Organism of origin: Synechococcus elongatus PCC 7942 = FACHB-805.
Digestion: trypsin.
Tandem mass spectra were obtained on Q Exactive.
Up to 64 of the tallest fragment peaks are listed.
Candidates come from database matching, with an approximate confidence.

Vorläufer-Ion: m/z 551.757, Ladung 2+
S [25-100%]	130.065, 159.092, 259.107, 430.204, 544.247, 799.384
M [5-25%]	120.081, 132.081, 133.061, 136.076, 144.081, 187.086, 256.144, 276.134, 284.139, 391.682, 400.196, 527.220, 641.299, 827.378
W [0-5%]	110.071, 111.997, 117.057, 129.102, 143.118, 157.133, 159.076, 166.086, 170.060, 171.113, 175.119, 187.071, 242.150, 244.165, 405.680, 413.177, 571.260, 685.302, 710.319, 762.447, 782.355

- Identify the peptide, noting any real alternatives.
    RTGDNPWWA - very strong, 98%

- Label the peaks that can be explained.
  159.076 = int TG, 159.092 = imm(W), 256.144 = int PW-CO, 276.134 = y2, 284.139 = int PW, 405.680 = b7-NH3++, 413.177 = b4-NH3, 430.204 = b4, 527.220 = b5-NH3, 544.247 = b5, 641.299 = b6, 799.384 = a7, 827.378 = b7

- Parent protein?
  Cytochrome b6-f complex iron-sulfur subunit (petC, Q31NV7), residues 171 to 179.

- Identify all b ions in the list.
  b4, b5, b6 and b7.

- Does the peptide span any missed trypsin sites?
  n = 1; after R1.

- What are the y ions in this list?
  y2.